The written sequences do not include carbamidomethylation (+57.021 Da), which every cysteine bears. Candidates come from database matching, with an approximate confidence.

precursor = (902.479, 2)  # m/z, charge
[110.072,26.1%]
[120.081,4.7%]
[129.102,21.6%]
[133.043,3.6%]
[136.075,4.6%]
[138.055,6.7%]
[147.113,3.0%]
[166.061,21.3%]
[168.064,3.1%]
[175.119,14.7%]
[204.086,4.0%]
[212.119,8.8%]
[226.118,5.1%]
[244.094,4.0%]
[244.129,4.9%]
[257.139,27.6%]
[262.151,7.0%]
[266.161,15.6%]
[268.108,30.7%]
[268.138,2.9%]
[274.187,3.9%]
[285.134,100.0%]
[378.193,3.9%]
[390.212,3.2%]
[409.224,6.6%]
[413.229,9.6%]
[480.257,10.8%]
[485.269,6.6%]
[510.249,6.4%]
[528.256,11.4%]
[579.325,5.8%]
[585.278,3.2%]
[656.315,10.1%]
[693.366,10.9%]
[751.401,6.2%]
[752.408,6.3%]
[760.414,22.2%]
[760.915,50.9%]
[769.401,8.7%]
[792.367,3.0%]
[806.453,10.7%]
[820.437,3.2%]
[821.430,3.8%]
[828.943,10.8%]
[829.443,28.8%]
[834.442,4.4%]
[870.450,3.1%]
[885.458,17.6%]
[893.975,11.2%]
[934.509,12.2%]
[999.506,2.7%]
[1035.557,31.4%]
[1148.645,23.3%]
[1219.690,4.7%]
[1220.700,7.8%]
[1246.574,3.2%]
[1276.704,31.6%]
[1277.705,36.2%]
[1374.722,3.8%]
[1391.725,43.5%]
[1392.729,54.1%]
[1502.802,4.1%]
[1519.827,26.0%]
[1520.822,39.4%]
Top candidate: FHKDGALTQLNVAFSR - 0.99
Calculated monoisotopic mass: 1802.9428 Da; Backbone bonds with an ion: 15 of 15; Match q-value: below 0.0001; Taxon: Mus musculus; Measured neutral mass: 1802.943 Da
Ion assignments: 175.119 [y1] | 262.151 [y2] | 409.224 [y3] | 480.257 [y4] | 579.325 [y5] | 693.366 [y6] | 806.453 [y7] | 934.509 [y8] | 1035.557 [y9] | 1148.645 [y10] | 1219.690 [y11] | 1276.704 [y12] | 1391.725 [y13] | 1519.827 [y14] | 760.414 [y14++] | 828.943 [y15++] | 285.134 [b2] | 413.229 [b3] | 528.256 [b4] | 585.278 [b5] | 656.315 [b6] | 769.401 [b7] | 870.450 [b8] | 1502.802 [y14-NH3] | 820.437 [y15-NH3++] | 510.249 [b4-H2O] | 257.139 [a2] | 893.975 [prec-NH3++] | 244.094 [internal DGA] | 244.129 [internal KD] | 266.161 [internal HK] | 110.072 [imm H] | 120.081 [imm F] | 1277.705 [y12 iso1] | 1392.729 [y13 iso1] | 1520.822 [y14 iso1]

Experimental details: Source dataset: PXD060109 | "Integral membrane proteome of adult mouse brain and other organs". Sample: Mus musculus. Sample details: genotype: wild type; material: lung; extract: integral membrane fraction (carbonate-extracted); time: adult. Enzyme: trypsin.